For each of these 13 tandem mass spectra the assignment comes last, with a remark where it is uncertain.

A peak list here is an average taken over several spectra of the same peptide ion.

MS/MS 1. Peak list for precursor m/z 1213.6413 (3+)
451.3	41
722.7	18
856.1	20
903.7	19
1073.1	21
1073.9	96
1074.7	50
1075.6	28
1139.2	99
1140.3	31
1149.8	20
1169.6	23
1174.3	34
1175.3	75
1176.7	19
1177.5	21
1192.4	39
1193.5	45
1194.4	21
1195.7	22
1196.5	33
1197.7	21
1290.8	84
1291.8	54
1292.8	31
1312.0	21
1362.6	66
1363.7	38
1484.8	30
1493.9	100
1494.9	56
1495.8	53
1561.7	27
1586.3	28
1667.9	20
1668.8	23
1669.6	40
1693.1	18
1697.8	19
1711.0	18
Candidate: (itraq8)-VMQELSSIGLMPEDWGGDVPMVQISALK(itraq8)
P(correct): 0.90
Fragment annotation: b11 or b25-H2O 2+ at 1493.9, y18 2+ at 1139.2, y17 2+ at 1073.9, y9 at 1290.8, b19 2+ at 1175.3, b10 at 1362.6, y9 isotope at 1291.8, y8 at 1193.5, y1 at 451.3, b8 at 1192.4, b10 isotope at 1363.7, b27-H2O 2+ or b27-NH3 2+ at 1586.3, y12 at 1561.7, y19 2+ at 1195.7, y8 isotope at 1194.4, y8-NH3 at 1176.7

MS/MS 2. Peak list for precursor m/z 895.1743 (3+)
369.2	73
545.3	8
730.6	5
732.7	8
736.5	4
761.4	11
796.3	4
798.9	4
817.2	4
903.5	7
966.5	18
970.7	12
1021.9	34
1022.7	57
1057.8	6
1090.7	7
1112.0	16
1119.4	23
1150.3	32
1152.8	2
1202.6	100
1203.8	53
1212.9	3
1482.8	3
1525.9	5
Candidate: (itraq8)-AQSVAAADAIPLLQYLIQSGPPR
P(correct): 0.90
Fragment annotation: b10 at 1202.6, y3 at 369.2, b10 isotope at 1203.8, b17 2+ at 1021.9, b5 at 761.4, b9 2+ at 545.3, y21 2+ at 1090.7, b7 at 903.5, b13 at 1525.9, y7-H2O at 736.5

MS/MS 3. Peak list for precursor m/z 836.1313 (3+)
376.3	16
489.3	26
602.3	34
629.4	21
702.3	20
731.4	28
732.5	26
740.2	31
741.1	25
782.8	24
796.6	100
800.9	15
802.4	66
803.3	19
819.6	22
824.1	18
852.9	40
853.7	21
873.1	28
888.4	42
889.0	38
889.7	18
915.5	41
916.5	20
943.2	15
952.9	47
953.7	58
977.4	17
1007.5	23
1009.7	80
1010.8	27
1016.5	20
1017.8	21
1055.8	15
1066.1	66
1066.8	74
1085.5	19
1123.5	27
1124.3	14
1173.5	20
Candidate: (itraq8)-AHPLFFGVTM(ox)GLLAEIINSR
P(correct): 0.99
Fragment annotation: b12 2+ at 796.6, b16 2+ at 1009.7, y7 at 802.4, y19 2+ or b17 2+ at 1066.1, b15 2+ at 952.9, b14 2+ at 888.4, y8 at 915.5, b13 2+ at 852.9, y5 at 602.3, b11 2+ at 740.2, y6 at 731.4, b18 2+ at 1123.5, y4 at 489.3, b10-H2O 2+ at 702.3, y8 isotope at 916.5, b8 at 1173.5, y10 at 1085.5, y7 isotope at 803.3, b1 or y3 at 376.3

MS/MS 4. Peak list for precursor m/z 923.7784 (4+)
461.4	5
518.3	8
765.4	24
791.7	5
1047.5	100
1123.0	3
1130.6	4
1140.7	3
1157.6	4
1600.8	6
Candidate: (itraq8)-VVM(ox)ATDLLALTVLK(itraq8)PPGEFGADIVVGSAQR
P(correct): 0.60
Fragment annotation: b14 2+ at 1047.5, b12-H2O 2+ at 765.4, y5 at 518.3, y16-H2O 2+ at 791.7, y4 at 461.4, y19 2+ at 1123.0

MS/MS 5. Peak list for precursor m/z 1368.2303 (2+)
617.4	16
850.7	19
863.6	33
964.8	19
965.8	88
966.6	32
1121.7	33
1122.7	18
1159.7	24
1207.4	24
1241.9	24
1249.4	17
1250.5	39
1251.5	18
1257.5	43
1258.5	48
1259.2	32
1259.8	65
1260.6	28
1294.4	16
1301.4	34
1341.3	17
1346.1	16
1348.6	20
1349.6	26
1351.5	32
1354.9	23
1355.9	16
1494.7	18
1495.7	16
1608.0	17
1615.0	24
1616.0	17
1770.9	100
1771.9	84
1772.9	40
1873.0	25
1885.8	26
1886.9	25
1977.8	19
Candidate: (itraq8)-IK(itraq8)DYLLMEEEFVANQER
P(correct): 0.99
Fragment annotation: y14 at 1770.9, b3 at 965.8, y14 isotope at 1771.9, y10 at 1250.5, y9 at 1121.7, y7 at 863.6, b3 isotope at 966.6, y15 at 1885.8, y15 isotope at 1886.9, b10 at 1873.0, b8 at 1615.0, y16 2+ at 1159.7, b5 at 1241.9, b6 at 1354.9, b2 at 850.7, y10 isotope at 1251.5, y12 at 1494.7, y9 isotope at 1122.7, y13 at 1608.0, b8 isotope at 1616.0, b6 isotope at 1355.9, y5 at 617.4, y12 isotope at 1495.7

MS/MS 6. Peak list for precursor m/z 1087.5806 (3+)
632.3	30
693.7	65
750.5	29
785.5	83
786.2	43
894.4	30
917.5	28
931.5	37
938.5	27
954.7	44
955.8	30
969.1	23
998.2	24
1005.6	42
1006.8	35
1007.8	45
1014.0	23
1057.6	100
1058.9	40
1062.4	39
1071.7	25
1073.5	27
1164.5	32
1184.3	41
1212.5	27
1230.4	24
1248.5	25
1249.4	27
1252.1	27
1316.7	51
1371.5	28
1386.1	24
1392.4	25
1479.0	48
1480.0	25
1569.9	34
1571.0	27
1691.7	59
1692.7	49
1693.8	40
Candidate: (itraq8)-VLDFILGWHLAPTTYGDYPQSMK(itraq8)
P(correct): 0.90
Fragment annotation: y6 at 1057.6, b11 2+ at 785.5, b9 2+ at 693.7, y12 at 1691.7, y12 isotope at 1692.7, b6 at 1005.6, b18 2+ at 1184.3, b11 at 1569.9, b3 at 632.3, y5 at 894.4, b11 isotope at 1571.0, y8-NH3 at 1212.5, y14 2+ at 938.5, y15-H2O 2+ at 998.2

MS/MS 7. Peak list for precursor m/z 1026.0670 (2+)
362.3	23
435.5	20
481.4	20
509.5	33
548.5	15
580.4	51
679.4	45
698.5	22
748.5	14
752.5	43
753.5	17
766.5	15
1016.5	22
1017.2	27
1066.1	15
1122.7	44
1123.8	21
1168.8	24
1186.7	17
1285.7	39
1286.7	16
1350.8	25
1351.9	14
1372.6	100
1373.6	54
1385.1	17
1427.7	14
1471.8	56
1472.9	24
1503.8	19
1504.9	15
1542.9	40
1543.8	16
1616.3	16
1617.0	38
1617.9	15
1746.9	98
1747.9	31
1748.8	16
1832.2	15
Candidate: (itraq8)-GFAVSYGSLIGFLPYR
P(correct): 0.99
Fragment annotation: y12 at 1372.6, y13 at 1471.8, y12 isotope at 1373.6, b3 at 580.4, b4 at 679.4, y10 at 1122.7, y6 at 752.5, y14 at 1542.9, y11 at 1285.7, b13 at 1617.0, b2 at 509.5, prec-H2O 2+ at 1017.2, y13 isotope at 1472.9, b9-H2O at 1168.8, b1 at 362.3, y10 isotope at 1123.8, a2 at 481.4, y3 at 435.5, b12 at 1503.8, y6 isotope at 753.5, b9 at 1186.7, y14 isotope at 1543.8, y11 isotope at 1286.7, b13 isotope at 1617.9, b12 isotope at 1504.9, b5 at 766.5, y4 at 548.5, b5-H2O at 748.5

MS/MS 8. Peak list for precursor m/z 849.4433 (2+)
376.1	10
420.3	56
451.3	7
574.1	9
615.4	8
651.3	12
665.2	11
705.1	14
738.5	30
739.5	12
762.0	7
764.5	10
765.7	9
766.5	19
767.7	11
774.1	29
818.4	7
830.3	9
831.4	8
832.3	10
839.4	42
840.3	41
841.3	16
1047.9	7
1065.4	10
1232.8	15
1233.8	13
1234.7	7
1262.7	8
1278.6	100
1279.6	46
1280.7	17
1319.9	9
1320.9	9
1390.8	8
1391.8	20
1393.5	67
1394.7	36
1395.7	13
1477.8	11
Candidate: (itraq8)-N(deam)NVTSIIAGC(cam)TSR
P(correct): 0.85
Runners-up: (itraq8)-NN(deam)VTSIIAGC(cam)TSR, 0.05
Fragment annotation (best match): y12 at 1278.6, b1 at 420.3, y12 isotope at 1279.6, y6 at 651.3, y7 at 764.5, b3-H2O at 615.4

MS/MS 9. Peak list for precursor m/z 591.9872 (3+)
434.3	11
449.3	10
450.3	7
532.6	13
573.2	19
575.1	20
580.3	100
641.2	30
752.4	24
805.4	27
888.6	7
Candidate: (itraq8)-YGSLIIATGC(cam)TASR
P(correct): 0.60
Fragment annotation: y8-H2O at 805.4, y7 at 752.4, y11-H2O 2+ or y11-NH3 2+ at 573.2, y4 at 434.3

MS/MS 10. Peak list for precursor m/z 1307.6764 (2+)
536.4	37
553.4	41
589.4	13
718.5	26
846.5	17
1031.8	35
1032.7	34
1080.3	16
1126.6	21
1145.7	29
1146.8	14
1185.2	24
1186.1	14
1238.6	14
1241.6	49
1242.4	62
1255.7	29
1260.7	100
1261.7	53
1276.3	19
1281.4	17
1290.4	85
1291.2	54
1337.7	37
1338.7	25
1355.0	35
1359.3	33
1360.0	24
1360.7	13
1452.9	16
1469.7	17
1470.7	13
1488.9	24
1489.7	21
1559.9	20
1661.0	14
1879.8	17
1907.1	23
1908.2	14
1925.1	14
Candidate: (itraq8)-GQVEQWLDVEATTYHPPLLN
P(correct): 0.99
Fragment annotation: b8 at 1260.7, b8 isotope at 1261.7, b19 2+ at 1241.6, y5 at 553.4, y5-NH3 at 536.4, y12 at 1355.0, b15 2+ at 1031.8, b7 at 1145.7, y11 at 1255.7, b4 at 718.5, b18 2+ at 1185.2, b10 at 1488.9, b14-H2O at 1907.1, y10 at 1126.6, b10 isotope at 1489.7, b11 at 1559.9, b5 at 846.5, y13 at 1469.7, b16 2+ at 1080.3, b14-H2O isotope at 1908.2, b7 isotope at 1146.8, b14 at 1925.1, b12 at 1661.0, y11-NH3 at 1238.6, y13 isotope at 1470.7, b3 at 589.4

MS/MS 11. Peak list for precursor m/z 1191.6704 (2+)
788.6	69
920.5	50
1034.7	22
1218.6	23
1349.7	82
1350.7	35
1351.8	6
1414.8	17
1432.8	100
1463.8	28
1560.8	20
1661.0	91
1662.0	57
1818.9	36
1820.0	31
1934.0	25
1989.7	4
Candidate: (itraq8)-ASSGDLDNTAIIDQILK(itraq8)
P(correct): 0.90
Fragment annotation: y10 at 1432.8, y12 at 1661.0, b11 at 1349.7, y12 isotope at 1662.0, y5 at 920.5, b15 at 1818.9, b11 isotope at 1350.7, b15 isotope at 1820.0, b10-H2O at 1218.6, b13-NH3 at 1560.8, y10-H2O at 1414.8

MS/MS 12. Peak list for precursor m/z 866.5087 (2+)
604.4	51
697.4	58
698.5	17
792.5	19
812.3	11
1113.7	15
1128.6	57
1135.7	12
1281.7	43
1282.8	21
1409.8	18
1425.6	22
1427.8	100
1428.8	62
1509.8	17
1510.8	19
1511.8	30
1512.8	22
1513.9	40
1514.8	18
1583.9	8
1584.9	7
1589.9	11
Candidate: (itraq8)-SLVSATGDVFK(itraq8)
P(correct): 0.90
Fragment annotation: y3 at 697.4, y8 at 1128.6, b3 at 604.4, b10 at 1281.7, b10 isotope at 1282.8, y3 isotope at 698.5, y4 at 812.3

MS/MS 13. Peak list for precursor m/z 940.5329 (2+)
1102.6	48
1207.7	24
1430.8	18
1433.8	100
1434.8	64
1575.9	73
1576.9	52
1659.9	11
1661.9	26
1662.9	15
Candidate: (itraq8)-AAPEGGISDVVEK(itraq8)
P(correct): 0.90
Fragment annotation: y11 at 1433.8, y11 isotope at 1434.8, b9 at 1102.6, y9 at 1207.7

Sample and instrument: The sample under study is from Arabidopsis thaliana. Dissociation method: CID. Fragment masses are of low resolution, good to about 0.5 m/z.